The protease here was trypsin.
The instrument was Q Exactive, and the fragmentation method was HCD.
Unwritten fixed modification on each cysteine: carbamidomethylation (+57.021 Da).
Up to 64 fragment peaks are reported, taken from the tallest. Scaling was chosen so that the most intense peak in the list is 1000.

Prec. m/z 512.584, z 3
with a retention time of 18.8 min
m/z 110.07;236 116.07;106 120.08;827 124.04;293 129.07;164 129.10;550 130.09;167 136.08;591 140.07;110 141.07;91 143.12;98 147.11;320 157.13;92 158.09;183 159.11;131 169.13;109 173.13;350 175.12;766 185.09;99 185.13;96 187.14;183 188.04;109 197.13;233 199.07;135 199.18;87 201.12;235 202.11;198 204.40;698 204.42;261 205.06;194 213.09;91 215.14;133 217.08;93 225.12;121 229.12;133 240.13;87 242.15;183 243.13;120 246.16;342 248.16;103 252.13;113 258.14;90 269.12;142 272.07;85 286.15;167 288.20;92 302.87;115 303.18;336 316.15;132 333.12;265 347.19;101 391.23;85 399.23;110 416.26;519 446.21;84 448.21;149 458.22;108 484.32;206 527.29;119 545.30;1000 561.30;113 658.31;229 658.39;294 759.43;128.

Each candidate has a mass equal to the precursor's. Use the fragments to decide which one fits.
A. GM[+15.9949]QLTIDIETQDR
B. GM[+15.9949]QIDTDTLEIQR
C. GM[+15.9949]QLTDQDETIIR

Answer: B

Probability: 99%
Annotated peaks: b2-CH4SO (141.07), y1-NH3 (158.09), y1 (175.12), b2 (205.06), b3-CH4SO (269.12), y2-NH3 (286.15), y2 (303.18), b3 (333.12), y3-NH3 (399.23), y3 (416.26), b4 (446.21), int QIDT (458.22), y4-H2O (527.29), y4 (545.30), y5 (658.39), y6 (759.43)